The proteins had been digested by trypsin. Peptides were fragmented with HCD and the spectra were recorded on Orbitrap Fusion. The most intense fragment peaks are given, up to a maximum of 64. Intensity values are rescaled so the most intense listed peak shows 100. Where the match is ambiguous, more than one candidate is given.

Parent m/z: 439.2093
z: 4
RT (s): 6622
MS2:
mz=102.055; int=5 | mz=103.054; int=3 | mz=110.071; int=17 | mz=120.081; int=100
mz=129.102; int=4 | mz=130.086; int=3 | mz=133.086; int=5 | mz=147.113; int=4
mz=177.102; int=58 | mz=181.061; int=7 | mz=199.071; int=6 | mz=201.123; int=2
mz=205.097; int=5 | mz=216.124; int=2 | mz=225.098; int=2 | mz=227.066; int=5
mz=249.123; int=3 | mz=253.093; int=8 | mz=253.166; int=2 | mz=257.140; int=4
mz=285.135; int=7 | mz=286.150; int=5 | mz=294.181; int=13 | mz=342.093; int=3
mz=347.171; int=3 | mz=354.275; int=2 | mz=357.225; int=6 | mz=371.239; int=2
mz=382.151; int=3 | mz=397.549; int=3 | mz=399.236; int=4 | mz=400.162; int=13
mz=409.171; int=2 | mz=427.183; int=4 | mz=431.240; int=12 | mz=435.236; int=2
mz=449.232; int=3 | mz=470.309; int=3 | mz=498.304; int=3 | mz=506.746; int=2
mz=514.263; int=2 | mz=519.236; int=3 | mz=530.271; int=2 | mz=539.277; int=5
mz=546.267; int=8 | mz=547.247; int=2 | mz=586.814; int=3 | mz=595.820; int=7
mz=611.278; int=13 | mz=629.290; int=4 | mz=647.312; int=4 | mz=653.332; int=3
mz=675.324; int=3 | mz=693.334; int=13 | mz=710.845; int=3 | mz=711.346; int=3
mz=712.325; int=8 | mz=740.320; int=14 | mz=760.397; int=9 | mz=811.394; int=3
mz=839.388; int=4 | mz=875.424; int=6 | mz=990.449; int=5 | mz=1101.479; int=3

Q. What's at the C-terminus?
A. Lysine (K)

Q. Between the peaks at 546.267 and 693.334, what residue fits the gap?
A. Here the gap is 147.067, a match for phenylalanine (F) with its residue mass of 147.068.

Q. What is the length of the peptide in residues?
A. Length: 14 residues.

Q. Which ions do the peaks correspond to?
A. 120.08: Imm-F, 177.10: a2, 110.07: Imm-H, 693.33: y5, 400.16: int FDH, 294.18: y2, 431.24: y3, 546.27: y4, 253.09: int DH, 595.82: y9++, 285.14: int HF, 205.10: b2, 102.06: Imm-E, 286.15: int RE, 539.28: y8++, 399.24: int IRE, 147.11: y1, 129.10: y1-H2O, 257.14: int HF-CO, 711.35: y11++ iso1, 653.33: y10++, 397.55: y9+++, 710.85: y11++, 130.09: y1-NH3, 675.32: y5-H2O, 347.17: y5++, 498.30: int IREV, 586.81: y9-H2O++, 216.12: y3++, 225.10: int DH-CO, 514.26: int DIRE, 530.27: y8-H2O++

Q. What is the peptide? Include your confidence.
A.
1) GFEDDIREVFDHFK - 99%

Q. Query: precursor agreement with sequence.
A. We calculate m/z 439.2100, so the error is -1.5 ppm.

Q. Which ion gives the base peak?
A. At m/z 120.081 the ion is Imm-F, which denotes the immonium ion of phenylalanine.